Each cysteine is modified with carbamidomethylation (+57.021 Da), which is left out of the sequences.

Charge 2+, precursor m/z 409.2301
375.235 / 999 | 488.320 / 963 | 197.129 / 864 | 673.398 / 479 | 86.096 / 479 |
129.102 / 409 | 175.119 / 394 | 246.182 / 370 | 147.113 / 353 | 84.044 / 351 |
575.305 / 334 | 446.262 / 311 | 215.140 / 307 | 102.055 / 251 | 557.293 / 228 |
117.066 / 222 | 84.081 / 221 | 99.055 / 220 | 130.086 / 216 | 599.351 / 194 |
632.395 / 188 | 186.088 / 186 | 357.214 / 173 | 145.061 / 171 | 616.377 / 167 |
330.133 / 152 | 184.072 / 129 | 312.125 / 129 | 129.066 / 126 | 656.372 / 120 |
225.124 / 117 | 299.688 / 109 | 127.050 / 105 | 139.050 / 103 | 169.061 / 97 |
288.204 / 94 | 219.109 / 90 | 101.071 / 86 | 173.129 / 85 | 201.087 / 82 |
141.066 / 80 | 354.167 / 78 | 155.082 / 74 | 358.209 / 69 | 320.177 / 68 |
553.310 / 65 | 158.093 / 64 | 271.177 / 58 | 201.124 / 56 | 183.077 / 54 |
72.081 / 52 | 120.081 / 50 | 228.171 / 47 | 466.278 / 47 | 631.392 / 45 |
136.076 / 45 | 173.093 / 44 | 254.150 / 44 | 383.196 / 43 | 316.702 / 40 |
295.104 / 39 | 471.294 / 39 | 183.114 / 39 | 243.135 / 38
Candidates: {"GSGQISIR": "99%"}
Elemental formula: C33H60N12O12
Monoisotopic mass: 816.4454 Da
Precursor error: +0.3 ppm
Share of listed intensity explained: 47%
Backbone bonds with an ion: 6 of 7
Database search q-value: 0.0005
Protein match: AIG1-type G domain-containing protein (KIW84_050071, A0A9D4WKN5)
Organism: Pisum sativum
Peak identities:
84.044 → immonium Q-NH3
86.096 → immonium L/I
101.071 → immonium Q
117.066 → a2+
127.050 → b2-H2O+
145.061 → b2+
158.093 → y1-NH3+
173.129 → internal IS-CO
175.119 → y1+
183.114 → internal IS-H2O
184.072 → b3-H2O+
186.088 → internal GQ
201.124 → internal IS
271.177 → y2-NH3+
288.204 → y2+
299.688 → y5-H2O++
358.209 → y3-NH3+
375.235 → y3+
471.294 → y4-NH3+
488.320 → y4+
599.351 → y5-NH3+
616.377 → y5+
656.372 → y6-NH3+
673.398 → y6+

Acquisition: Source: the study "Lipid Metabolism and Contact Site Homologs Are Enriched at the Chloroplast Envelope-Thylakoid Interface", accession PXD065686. Taxon: Lathyrus oleraceus. The sample: material: chloroplast membrane fraction; extract: sucrose gradient membrane fraction, in-gel tryptic digest. Digestion was done with trypsin. The experiment used Orbitrap Eclipse as its mass spectrometer.